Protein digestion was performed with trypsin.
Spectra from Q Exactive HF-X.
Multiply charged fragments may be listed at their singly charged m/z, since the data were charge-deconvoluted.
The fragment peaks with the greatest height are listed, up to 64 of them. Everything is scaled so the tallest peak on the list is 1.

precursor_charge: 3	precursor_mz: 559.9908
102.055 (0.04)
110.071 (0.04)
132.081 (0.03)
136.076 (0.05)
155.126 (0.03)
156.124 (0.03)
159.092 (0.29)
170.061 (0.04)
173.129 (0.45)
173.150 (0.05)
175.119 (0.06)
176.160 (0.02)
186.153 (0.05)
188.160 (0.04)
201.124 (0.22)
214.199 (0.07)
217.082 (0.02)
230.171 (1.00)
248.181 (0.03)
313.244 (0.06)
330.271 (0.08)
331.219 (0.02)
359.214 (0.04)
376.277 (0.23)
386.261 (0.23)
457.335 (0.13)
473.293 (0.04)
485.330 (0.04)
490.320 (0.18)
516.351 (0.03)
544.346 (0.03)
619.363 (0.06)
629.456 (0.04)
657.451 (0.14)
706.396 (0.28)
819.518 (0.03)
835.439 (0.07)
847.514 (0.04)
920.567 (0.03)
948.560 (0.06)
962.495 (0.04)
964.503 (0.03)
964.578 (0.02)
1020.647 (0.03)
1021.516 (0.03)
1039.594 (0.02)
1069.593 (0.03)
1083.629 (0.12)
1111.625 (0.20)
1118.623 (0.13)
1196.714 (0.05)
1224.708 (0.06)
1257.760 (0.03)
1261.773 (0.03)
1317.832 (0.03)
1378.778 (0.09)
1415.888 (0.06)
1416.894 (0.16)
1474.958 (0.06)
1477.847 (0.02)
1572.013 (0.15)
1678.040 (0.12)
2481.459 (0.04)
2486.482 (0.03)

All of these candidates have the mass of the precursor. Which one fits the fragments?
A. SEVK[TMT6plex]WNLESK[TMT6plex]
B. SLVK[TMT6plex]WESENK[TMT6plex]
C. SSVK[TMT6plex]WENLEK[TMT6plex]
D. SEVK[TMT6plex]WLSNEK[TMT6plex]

Select B (SLVK[TMT6plex]WESENK[TMT6plex]). Matches among the b and y ions: 2 for A, 10 for B, 1 for C and 4 for D.

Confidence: 99%
Peak labels: intact tag at 230.171, a2 at 173.129, imm W at 159.092, y4 at 706.396, y1 at 376.277, b2 at 201.124, y2 at 490.320, b4 at 657.451, y7 at 1378.778, y5 at 835.439, y3 at 619.363, a4 at 629.456, y2-NH3 at 473.293, imm E at 102.055, y6 at 1021.516, y8 at 1477.847